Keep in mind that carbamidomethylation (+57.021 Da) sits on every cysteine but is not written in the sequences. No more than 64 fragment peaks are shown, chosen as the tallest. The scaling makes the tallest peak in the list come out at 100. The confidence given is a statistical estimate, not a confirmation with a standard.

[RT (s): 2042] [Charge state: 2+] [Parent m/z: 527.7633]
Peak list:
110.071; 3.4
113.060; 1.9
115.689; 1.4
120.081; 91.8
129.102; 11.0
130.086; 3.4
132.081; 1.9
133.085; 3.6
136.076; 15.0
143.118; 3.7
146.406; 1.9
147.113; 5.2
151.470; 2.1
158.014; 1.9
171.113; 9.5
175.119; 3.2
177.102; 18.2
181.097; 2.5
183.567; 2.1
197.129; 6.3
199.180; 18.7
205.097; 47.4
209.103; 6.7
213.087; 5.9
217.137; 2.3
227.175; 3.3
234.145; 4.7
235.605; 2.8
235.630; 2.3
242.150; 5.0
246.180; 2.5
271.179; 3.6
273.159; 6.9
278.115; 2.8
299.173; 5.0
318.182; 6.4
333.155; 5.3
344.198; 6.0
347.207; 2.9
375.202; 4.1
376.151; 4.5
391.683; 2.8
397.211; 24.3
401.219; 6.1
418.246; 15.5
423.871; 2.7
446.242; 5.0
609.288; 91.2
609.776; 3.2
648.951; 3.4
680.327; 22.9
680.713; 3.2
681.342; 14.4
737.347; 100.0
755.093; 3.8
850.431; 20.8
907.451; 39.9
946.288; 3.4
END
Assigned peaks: 120.081 (F immonium), 129.102 (y(1)-H2O), 130.086 (y(1)-NH3), 136.076 (Y immonium), 143.118 (internal GL-CO), 147.113 (y(1)), 171.113 (internal GL), 177.102 (a(2)), 205.097 (b(2)), 213.087 (internal PD), 234.145 (y(2)), 242.150 (internal LGA), 299.173 (internal GLGA), 318.182 (b(3)), 347.207 (a(4)), 375.202 (b(4)), 376.151 (internal PDY), 397.211 (y(3)), 418.246 (a(5)), 446.242 (b(5)), 609.288 (y(5)), 680.327 (y(6)), 737.347 (y(7)), 850.431 (y(8)), 907.451 (y(9))
Peptide candidates:
1) FGLGAPDYSK | 0.99
Formula: C49H71N11O15 | Theoretical neutral mass: 1053.5131 Da | Precursor error: -1.0 ppm | Cleavages seen: 8 of 9 | Precursor neutral mass: 1053.512 Da

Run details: The origin of the sample is Homo sapiens. Acquired with HCD fragmentation.